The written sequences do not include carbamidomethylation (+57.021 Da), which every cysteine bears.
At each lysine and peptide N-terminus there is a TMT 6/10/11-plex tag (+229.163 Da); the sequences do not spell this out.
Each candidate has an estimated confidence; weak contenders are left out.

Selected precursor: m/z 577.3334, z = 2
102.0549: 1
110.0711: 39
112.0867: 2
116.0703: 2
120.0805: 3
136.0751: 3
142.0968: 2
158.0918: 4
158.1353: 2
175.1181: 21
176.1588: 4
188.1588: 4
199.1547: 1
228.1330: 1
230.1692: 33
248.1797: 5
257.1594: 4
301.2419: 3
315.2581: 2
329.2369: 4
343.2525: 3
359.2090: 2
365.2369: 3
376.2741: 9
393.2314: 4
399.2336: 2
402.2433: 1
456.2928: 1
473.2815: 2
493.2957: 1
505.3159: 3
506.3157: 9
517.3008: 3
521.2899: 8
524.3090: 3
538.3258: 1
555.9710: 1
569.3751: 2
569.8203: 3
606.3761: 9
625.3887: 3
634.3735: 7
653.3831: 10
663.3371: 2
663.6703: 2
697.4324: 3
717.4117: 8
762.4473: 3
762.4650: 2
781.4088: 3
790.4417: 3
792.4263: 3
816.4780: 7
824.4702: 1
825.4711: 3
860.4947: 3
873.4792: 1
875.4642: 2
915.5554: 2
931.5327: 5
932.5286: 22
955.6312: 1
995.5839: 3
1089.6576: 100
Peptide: YQIM(ox)VVR, probability 98%
Mods: oxidation on M4; Molecular formula: C49[13C]4H89N12[15N]O13S; Monoisotopic mass: 1152.6528 Da; Error: -0.5 ppm; Matched intensity: 30%; Backbone bonds with an ion: 5 of 6; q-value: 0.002; Source protein: T-complex protein 1 subunit theta (NEMVEDRAFT_v1g244189, A7SBU6); Organism: Nematostella vectensis; Order taken from the database: none
Peak annotations: 230.1692 (cleaved tag) | 175.1181 (y1) | 606.3761 (a3) | 717.4117 (b4-CH4SO) | 521.2899 (b2) | 634.3735 (b3) | 816.4780 (b5-CH4SO) | 393.2314 (b1) | 158.0918 (y1-NH3) | 257.1594 (y2-NH3) | 365.2369 (a1) | 136.0751 (Imm-Y) | 697.4324 (y6-CH4SO) | 781.4088 (b4) | 112.0867 (Imm-R-NH3) | 569.3751 (y5-CH4SO) | 456.2928 (y4-CH4SO) | 493.2957 (a2)

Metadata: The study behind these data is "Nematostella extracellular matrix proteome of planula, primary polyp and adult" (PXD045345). The sample was sourced from Nematostella vectensis. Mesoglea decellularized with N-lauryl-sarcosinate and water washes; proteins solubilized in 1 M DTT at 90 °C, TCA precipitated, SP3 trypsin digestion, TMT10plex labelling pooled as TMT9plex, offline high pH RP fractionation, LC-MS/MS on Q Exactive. Sample details: material: decellularized mesoglea (extracellular matrix). Proteins were cut into peptides with trypsin. The instrument was Q Exactive.